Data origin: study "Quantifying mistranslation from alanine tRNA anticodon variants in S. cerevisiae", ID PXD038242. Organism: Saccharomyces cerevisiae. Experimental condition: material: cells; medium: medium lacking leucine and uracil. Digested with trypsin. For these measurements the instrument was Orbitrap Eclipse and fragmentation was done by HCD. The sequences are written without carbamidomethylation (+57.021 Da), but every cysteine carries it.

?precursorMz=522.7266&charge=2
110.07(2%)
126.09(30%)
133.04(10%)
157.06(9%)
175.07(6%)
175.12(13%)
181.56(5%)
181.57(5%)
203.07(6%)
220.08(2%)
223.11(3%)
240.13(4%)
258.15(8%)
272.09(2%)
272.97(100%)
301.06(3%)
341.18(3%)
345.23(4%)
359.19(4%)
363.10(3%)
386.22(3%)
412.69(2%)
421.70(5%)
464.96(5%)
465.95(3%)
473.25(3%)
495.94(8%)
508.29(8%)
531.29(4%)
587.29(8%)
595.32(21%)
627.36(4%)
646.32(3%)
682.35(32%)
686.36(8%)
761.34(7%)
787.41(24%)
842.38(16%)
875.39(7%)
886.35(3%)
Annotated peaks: 126.09: imm K(ac)-NH3 | 133.04: imm C(cam) | 175.07: a2+ | 175.12: y1+ | 203.07: b2+ | 345.23: y2+ | 363.10: b3+ | 412.69: y6-H2O++ | 421.70: y6++ | 508.29: y3+ | 595.32: y4+ | 682.35: y5+ | 842.38: y6+
Peptide call: SDCSSYK[Acetyl]R [very strong]
Formula: C41H65N13O17S
Calculated monoisotopic mass: 1043.4342 Da
Error: +4.2 ppm
Intensity explained: 40%
Protein match: Peptidyl-prolyl cis-trans isomerase ESS1 (ESS1, P22696)
Protein positions: 118-125
Organism: Saccharomyces cerevisiae
Neutral mass: 1043.439 Da
Order not fixed by the main ion series: S1-D2